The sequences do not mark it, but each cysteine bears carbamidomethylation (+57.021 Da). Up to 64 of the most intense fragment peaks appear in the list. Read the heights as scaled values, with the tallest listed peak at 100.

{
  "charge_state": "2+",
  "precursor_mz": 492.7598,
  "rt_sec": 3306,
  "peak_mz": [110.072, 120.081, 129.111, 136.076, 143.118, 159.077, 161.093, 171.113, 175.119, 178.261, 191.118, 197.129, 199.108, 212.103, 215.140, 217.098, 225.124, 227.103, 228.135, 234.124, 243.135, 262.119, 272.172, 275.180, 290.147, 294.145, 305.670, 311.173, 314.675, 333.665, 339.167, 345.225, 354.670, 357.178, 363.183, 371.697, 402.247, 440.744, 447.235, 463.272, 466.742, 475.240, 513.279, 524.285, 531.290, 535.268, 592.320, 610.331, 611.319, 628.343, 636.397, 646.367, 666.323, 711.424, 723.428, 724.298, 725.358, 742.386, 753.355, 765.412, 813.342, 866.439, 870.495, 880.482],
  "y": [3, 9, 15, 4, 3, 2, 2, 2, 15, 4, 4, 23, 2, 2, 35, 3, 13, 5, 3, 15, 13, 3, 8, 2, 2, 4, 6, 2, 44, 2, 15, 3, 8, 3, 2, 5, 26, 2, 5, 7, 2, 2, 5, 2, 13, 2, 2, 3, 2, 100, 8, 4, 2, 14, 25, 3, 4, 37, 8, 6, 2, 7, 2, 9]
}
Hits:
* ELNPEGGIR, probability 0.65
* ELNPEGGLR, probability 0.35
Peak identities under the best match:
* 175.119 = y1
* 345.225 = y3
* 402.247 = y4
* 531.290 = y5
* 628.343 = y6
* 314.675 = y6++
* 742.386 = y7
* 371.697 = y7++
* 243.135 = b2
* 357.178 = b3
* 513.279 = y5-H2O
* 610.331 = y6-H2O
* 611.319 = y6-NH3
* 305.670 = y6-H2O++
* 725.358 = y7-NH3
* 363.183 = y7-NH3++
* 225.124 = b2-H2O
* 339.167 = b3-H2O
* 215.140 = a2
* 143.118 = int(GI-CO)
* 171.113 = int(GI)
* 199.108 = int(PE-CO)
* 212.103 = int(NP)
* 227.103 = int(PE)
* 228.135 = int(LN)

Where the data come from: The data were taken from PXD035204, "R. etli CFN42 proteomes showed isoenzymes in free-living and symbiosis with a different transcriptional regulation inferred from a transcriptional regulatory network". Sample source (organism): Rhizobium etli CFN 42. The sample: strain: CFN42; material: free-living cells; setting: free-living culture; time: 6 h growth; medium: minimal medium with ammonium chloride and succinate. The proteins had been digested by trypsin. The peptide ions were fragmented by HCD; the mass spectrometer was LTQ.